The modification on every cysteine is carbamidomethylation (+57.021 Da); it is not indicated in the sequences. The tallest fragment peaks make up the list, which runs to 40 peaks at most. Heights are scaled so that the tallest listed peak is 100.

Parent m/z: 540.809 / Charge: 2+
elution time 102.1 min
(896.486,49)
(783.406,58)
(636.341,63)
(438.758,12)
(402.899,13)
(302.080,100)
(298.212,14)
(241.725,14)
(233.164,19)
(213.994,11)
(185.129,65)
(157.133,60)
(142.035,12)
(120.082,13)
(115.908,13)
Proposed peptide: LALFFDNLK
Confidence: good
Close rivals: none found
Modifications: none
Chemical formula: C53H81N11O13
Calculated monoisotopic mass: 1079.6015 Da
From protein: Cystathionine gamma-synthase (BSQ49_03920, A0A3Q8C962)
Location: 305-313
Organism: Liquorilactobacillus hordei
Precursor neutral mass: 1079.603 Da
Order not shown by the fragments: L1-A2, F5-K9
Peak labels:
immonium F	120.082
a2	157.133
b2	185.129
b3	298.212
y5	636.341
y6	783.406
y7	896.486

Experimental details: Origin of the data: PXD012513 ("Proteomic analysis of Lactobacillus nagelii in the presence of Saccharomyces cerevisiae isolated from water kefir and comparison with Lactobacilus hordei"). Label-free proteomics of water kefir lactic acid bacteria (Lactobacillus nagelii and Lactobacillus hordei) grown alone or in co-culture with Saccharomyces cerevisiae, to predict metabolic exchange between bacteria and yeast. Cultures were grown in water kefir medium for 10 h in triplicate; this dataset holds a single-culture L. hordei run. The sample: organism: Liquorilactobacillus hordei; strain: TMW 1.1822; material: whole culture cells; treatment: none (single culture); time: 10 hour; medium: water kefir medium. Digest: trypsin. Instrument: Q Exactive HF; fragmentation: HCD.